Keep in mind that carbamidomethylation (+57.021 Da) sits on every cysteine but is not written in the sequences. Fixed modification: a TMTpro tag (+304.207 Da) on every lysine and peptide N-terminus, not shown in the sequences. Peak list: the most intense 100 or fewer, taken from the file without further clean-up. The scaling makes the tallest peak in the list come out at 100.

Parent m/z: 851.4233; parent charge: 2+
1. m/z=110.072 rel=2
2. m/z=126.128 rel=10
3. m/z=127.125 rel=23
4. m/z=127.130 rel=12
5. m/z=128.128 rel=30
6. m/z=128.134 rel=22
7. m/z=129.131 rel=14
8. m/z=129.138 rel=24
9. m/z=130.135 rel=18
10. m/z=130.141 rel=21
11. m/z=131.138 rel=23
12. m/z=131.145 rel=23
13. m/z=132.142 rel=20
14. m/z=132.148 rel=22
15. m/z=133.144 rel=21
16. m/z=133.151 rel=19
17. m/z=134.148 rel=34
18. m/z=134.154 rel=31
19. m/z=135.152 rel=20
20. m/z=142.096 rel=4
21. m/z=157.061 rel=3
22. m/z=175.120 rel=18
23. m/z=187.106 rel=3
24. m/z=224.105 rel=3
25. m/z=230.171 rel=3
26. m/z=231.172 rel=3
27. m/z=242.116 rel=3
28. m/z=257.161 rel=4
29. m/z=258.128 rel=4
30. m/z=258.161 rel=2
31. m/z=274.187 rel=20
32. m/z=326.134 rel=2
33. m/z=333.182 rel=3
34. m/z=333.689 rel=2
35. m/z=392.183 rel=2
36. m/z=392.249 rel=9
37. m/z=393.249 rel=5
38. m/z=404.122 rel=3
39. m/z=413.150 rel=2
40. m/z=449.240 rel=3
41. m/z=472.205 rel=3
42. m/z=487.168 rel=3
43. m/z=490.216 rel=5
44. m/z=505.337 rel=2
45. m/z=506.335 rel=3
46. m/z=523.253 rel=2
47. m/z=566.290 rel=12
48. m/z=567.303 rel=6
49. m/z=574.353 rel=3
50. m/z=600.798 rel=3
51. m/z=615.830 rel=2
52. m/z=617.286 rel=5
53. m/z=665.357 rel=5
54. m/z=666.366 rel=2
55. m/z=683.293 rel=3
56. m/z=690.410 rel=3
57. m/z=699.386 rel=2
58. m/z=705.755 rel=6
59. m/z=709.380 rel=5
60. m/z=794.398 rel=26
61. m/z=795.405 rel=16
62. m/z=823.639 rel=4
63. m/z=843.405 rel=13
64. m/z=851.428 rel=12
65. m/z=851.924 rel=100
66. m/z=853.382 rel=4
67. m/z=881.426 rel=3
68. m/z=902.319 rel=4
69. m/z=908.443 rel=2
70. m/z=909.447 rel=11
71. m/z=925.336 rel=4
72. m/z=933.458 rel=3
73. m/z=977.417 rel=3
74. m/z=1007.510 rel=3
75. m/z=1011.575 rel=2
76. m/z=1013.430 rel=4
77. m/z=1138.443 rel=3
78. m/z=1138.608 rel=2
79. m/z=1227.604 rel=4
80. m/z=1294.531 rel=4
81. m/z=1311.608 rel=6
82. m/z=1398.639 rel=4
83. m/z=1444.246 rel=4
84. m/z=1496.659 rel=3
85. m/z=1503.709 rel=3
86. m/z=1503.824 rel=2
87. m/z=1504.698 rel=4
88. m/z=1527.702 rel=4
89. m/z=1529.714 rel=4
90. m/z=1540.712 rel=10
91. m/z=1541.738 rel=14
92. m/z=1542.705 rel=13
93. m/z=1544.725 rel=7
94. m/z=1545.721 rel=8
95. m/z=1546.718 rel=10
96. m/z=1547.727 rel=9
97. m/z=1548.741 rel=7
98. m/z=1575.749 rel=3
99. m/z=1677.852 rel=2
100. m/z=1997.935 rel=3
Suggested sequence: SLCQDVEYEVR (high)
Modified residues: only the fixed ones
Elemental formula: C66[13C]7H117N17[15N]2O25S
Mass error: -2.6 ppm
Explained intensity: 59%
Backbone bonds with an ion: 9 of 10
Protein's organism: Homo sapiens
Neutral mass: 1700.832 Da
Order taken from the database: Y8-E9
Fragment assignments:
134.148: tag reporter
134.154: tag reporter
128.128: tag reporter
794.398: y(6)
129.138: tag reporter
131.138: tag reporter
131.145: tag reporter
127.125: tag reporter
128.134: tag reporter
132.148: tag reporter
133.144: tag reporter
130.141: tag reporter
135.152: tag reporter
274.187: y(2)
132.142: tag reporter
133.151: tag reporter
130.135: tag reporter
175.120: y(1)
795.405: y(6) iso1
129.131: tag reporter
566.290: y(4)
127.130: tag reporter
909.447: y(7)
126.128: tag reporter
392.249: b(1)
665.357: b(3)
393.249: b(1) iso1
1527.702: b(10)
257.161: y(2)-NH3
472.205: internal QDVE
1007.510: b(6)
404.122: internal CQD
392.183: internal VEY
908.443: b(5)
666.366: b(3) iso1
505.337: b(2)

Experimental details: Species: Homo sapiens. Recorded for this sample: run type: fraction series; material: spinal cord tissue; extract: high-pH reversed-phase peptide fraction; fraction: 43. The digesting enzyme was trypsin. Spectra from Orbitrap Astral, fragmentation method HCD.